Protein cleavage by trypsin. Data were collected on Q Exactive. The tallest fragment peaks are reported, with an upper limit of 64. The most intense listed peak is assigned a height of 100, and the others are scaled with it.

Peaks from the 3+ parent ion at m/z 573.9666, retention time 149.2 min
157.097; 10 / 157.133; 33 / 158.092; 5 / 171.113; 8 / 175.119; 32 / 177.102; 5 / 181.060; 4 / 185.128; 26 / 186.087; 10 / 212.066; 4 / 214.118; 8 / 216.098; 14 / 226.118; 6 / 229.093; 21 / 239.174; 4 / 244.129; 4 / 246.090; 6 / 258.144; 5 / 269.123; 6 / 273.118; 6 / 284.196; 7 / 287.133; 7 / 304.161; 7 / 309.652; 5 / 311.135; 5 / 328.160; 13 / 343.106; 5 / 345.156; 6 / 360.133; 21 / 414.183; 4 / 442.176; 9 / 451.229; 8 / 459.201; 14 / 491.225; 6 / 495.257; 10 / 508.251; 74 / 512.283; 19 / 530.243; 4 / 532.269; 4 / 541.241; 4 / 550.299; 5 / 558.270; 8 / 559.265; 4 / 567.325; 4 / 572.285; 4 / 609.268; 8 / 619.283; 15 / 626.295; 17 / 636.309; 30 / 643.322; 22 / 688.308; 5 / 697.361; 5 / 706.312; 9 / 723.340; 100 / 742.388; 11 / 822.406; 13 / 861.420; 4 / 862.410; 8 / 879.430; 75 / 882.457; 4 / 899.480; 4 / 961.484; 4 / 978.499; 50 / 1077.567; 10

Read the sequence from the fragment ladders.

With a charge of 3+, the precursor at m/z 573.9666 amounts to 1718.878 Da as a neutral molecule.

Reading the y ions from the C-terminus, with water plus a proton (19.018) as the start:
y1 175.119: +156.101 = R
y2 304.161: +129.042 = E
y3 451.229: +147.068 = F
y4 508.251: +57.022 = G
y5 636.309: +128.058 = Q
y6 723.340: +87.031 = S
y7 822.406: +99.066 = V
y8 879.430: +57.024 = G
y9 978.499: +99.069 = V
y10 1077.567: +99.068 = V
Interval from the last y ion to the full peptide (MH+): 642.32 = an unresolved gap

Starting from a proton (1.007), the b series reads from the N-terminus:
b2 185.128: +184.121 = a gap that could be A + L/I
b3 284.196: +99.068 = V
b5 512.283: +228.087 = a gap that could be M + P, or N + N
b6 643.322: +131.039 = M
b7 742.388: +99.066 = V

What the steps support is <gap 184.121>V<gap 228.087>MVVGVSQGFER; they leave the rest open.

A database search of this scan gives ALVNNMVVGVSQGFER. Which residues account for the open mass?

- AL: calculated 184.121, observed 184.121
- NN: calculated 228.086, observed 228.087
The peptide's calculated mass is 1718.877 Da.

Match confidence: almost certain
Fragment matches:
* 157.097 = internal-VG
* 157.133 = a2
* 158.092 = y1-NH3
* 175.119 = y1
* 185.128 = b2
* 186.087 = internal-QG
* 214.118 = internal-VN
* 216.098 = internal-SQ
* 226.118 = y3 2+
* 229.093 = internal-NN
* 244.129 = internal-GVS
* 246.090 = internal-NM
* 273.118 = internal-SQG
* 284.196 = b3
* 287.133 = y2-NH3
* 304.161 = y2
* 309.652 = y5-H2O 2+
* 328.160 = internal-VNN
* 345.156 = internal-NMV
* 360.133 = internal-NNM
* 451.229 = y3
* 459.201 = internal-VNNM
* 491.225 = y4-NH3
* 495.257 = b5-NH3
* 508.251 = y4
* 512.283 = b5
* 619.283 = y5-NH3
* 626.295 = b6-NH3
* 636.309 = y5
* 643.322 = b6
* 706.312 = y6-NH3
* 723.340 = y6
* 742.388 = b7
* 822.406 = y7
* 861.420 = y8-H2O
* 862.410 = y8-NH3
* 879.430 = y8
* 978.499 = y9
* 1077.567 = y10